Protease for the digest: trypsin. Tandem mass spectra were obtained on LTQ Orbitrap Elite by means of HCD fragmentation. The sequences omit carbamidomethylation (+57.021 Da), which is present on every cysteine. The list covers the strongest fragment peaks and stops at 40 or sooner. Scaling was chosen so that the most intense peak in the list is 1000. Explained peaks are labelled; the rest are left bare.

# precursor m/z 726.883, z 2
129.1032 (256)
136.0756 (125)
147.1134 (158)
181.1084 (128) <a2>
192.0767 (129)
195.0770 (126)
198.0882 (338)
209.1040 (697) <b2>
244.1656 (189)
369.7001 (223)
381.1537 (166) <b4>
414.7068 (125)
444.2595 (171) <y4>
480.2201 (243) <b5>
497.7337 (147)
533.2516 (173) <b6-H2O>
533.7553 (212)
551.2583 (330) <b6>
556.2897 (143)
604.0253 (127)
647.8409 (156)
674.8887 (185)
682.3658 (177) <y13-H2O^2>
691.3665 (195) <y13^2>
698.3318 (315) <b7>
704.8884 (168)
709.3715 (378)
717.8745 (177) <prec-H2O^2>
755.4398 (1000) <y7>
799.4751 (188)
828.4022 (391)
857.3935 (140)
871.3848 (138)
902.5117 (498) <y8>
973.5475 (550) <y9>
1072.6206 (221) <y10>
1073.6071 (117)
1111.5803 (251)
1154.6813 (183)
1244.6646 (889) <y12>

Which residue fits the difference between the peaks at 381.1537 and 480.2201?
The gap comes to 99.0664. The residue that fits is valine (V), residue mass 99.0684.

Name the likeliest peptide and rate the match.
1. AHGDVAFPTLPATR (0.99)

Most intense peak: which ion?
The m/z 755.4398 peak is y7, meaning the last 7 residues (PTLPATR), charge 1+.